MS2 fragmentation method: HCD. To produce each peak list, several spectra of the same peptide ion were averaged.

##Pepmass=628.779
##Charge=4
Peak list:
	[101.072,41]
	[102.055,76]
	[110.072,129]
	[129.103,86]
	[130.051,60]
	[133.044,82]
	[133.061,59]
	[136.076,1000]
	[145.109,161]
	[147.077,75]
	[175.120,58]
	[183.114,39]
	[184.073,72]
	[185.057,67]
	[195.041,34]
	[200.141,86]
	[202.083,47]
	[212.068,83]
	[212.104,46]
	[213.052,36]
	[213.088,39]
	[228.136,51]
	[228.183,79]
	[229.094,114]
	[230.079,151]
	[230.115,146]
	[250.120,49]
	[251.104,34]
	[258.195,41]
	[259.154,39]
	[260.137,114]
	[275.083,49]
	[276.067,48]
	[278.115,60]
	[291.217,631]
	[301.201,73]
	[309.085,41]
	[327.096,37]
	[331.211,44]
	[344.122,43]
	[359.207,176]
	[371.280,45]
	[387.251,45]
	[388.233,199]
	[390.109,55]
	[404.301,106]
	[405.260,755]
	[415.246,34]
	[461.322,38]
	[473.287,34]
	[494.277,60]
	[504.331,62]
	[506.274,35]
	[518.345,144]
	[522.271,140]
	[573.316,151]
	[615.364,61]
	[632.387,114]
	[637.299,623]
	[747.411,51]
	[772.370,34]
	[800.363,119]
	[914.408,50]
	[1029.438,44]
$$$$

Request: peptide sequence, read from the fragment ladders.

The precursor m/z of 628.779 at charge 4+ translates to a neutral mass of 2511.087 Da.

y series read C-terminus first; origin at water plus a proton (19.018):
y1 291.217: +272.199 = K(+144.10)
y2 405.260: +114.043 = N
y3 518.345: +113.085 = L/I
y4 632.387: +114.042 = N
y5 747.411: +115.024 = D
What is left from the last y ion to MH+: 1764.68 = a gap (residues unknown)

Beginning at a proton (1.007), read the b ions from the N-terminus:
b1 260.137: +259.130 = D with the terminal +144.10
b2 359.207: +99.070 = V
b3 522.271: +163.064 = Y
b4 637.299: +115.028 = D
b5 800.363: +163.064 = Y
b6 914.408: +114.045 = N
b7 1029.438: +115.030 = D

Joining the ladders at b 1029.438 and y 747.411: 736.25 = a gap (residues unknown)

Result: (itraq4)-DVYDYND[736.25 Da]DNLNK(itraq4), incomplete where a mass is shown. L is written for L/I.

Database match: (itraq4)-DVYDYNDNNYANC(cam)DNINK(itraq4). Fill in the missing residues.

The gap of 736.25 is NNYANC(cam), calculated 736.260.
Total: 2511.085 Da calculated, 2511.087 Da from the precursor.

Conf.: 0.99
Interpreted peaks:
291.217 y1
405.260 y2
518.345 y3
632.387 y4
747.411 y5
260.137 b1
359.207 b2
522.271 b3
637.299 b4
800.363 b5
914.408 b6
1029.438 b7
387.251 y2-H2O
388.233 y2-NH3
615.364 y4-NH3
331.211 a2
494.277 a3
772.370 a5
200.141 internal NI-CO
202.083 internal ND-CO
228.136 internal NI
229.094 internal NN
230.079 internal ND
250.120 internal YN-CO
275.083 internal NC(cam)
276.067 internal C(cam)D
278.115 internal YN
344.122 internal NDN
390.109 internal NC(cam)D
133.044 C(cam) immonium
136.076 Y immonium
145.109 cleaved tag